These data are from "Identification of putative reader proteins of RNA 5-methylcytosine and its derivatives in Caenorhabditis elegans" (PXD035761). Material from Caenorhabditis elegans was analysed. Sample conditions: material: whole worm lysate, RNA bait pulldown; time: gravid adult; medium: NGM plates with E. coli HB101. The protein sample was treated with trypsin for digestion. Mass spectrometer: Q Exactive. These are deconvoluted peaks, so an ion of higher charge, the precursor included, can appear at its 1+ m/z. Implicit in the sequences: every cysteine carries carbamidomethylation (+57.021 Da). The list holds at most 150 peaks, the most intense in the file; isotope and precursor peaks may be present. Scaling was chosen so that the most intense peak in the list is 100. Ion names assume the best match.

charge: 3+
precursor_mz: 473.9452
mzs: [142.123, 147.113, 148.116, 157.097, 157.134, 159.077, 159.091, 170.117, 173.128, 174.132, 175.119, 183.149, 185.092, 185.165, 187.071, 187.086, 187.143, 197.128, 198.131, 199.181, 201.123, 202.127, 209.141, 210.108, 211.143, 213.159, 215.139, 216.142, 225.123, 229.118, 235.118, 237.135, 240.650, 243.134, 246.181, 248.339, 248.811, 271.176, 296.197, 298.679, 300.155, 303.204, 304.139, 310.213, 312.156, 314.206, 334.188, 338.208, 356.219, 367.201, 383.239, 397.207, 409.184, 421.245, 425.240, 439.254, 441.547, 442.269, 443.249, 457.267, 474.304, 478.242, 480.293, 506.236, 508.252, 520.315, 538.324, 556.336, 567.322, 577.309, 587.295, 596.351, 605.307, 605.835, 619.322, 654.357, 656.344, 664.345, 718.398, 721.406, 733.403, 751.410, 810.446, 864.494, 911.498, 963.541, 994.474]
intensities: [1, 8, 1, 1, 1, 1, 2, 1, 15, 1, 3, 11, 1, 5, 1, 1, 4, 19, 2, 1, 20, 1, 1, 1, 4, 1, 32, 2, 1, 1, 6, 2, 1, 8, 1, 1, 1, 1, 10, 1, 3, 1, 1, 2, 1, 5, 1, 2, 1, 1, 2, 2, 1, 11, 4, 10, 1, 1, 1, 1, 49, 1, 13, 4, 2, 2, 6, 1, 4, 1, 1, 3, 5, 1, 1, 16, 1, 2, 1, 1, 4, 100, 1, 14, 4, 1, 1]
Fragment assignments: y1 (147.113), y2 (246.181), y3 (383.239), y4 (480.293), y4^2 (240.650), y5 (567.322), y6 (654.357), y7 (751.410), y8 (864.494), b2 (243.134), b3 (356.219), b4 (457.267), b5 (556.336), y7-18 (733.403), y7-18^2 (367.201), b2-18 (225.123), b3-18 (338.208), b4-18 (439.254), b5-18 (538.324), a2 (215.139), int(PS-28) (157.097), int(TV-28) (173.128), int(LP-28) (183.149), int(PS) (185.092), int(VL-28) (185.165), int(TV) (201.123), int(HV-28) (209.141), int(LP) (211.143), int(VL) (213.159), int(PH) (235.118), int(HV) (237.135), int(ITV-18) (296.197), int(VLP) (310.213), int(ITV) (314.206), int(PHV) (334.188), int(SSPH) (409.184), int(PSSPH) (506.236), int(PSSPHV) (605.307), y1 iso1 (148.116), int(TV-28) iso1 (174.132), int(TV) iso1 (202.127), a2 iso1 (216.142)
Peptide: EIITVLPSSPHVK - 99%
Elemental formula: C65H110N16O19 | Calculated mass: 1418.8133 Da | Cleavages seen: 11 of 12 | Source protein: Probable 3-hydroxyisobutyrate dehydrogenase, mitochondrial (B0250.5, Q9XTI0) | Residues: 60-72 | Precursor neutral mass: 1418.814 Da